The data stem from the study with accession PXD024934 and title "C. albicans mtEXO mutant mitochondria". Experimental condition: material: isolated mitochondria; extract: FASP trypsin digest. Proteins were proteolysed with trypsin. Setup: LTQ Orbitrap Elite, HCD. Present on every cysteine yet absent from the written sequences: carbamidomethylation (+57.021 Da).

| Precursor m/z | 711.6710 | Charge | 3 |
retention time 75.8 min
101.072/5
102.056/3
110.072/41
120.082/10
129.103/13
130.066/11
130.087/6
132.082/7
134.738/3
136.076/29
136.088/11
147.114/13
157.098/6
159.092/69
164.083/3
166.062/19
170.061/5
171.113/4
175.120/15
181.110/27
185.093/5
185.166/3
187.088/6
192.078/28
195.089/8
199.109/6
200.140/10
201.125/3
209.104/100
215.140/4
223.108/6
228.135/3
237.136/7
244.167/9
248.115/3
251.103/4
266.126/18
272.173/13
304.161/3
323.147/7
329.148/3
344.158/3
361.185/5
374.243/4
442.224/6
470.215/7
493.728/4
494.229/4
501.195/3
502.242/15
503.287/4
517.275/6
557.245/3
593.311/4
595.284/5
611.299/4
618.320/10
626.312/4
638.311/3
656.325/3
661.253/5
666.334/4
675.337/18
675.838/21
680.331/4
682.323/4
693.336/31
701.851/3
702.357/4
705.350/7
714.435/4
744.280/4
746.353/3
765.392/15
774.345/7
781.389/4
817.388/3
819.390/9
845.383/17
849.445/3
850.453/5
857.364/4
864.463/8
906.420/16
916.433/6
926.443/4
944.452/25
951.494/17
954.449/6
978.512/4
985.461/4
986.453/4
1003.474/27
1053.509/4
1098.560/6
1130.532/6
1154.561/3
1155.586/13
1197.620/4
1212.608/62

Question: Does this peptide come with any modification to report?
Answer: None.

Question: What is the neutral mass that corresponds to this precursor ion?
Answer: Computed: 2131.991 Da. Method: (m/z − 1.00728) × 3.

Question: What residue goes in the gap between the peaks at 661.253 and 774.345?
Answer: The gap amounts to 113.092; the matching residue is leucine or isoleucine (L/I) at residue mass 113.084.

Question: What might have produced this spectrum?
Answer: {"YSTGDHLAVWPSNSDENIK": "secure"}

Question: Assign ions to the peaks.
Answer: E immonium at 102.06, H immonium at 110.07, y1-H2O+ at 129.10, y1-NH3+ at 130.09, Y immonium at 136.08, y1+ at 147.11, W immonium at 159.09, a2+ at 223.11, b2+ at 251.10, y3+ at 374.24, y9-NH3++ at 493.73, y9-NH3++ isotope at 494.23, PSNSD internal at 501.20, y9++ at 502.24, y4+ at 503.29, y10++ at 595.28, y5+ at 618.32, b6+ at 661.25, y12++ at 680.33, y6+ at 705.35, a7+ at 746.35, b7+ at 774.35, a8+ at 817.39, y7+ at 819.39, b8+ at 845.38, y8+ at 906.42, b9-H2O+ at 926.44, b9+ at 944.45, y18++ at 985.46, y9-NH3+ at 986.45, y9+ at 1003.47, b10+ at 1130.53

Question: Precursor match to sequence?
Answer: Expected m/z 711.6676; deviation +4.7 ppm.

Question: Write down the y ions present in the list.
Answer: y1, y3, y4, y5, y6, y7, y8, y9, y10, y12 and y18.

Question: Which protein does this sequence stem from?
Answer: NADPH--cytochrome P450 reductase (NCP1, A0A1D8PLR7), residues 299 to 317.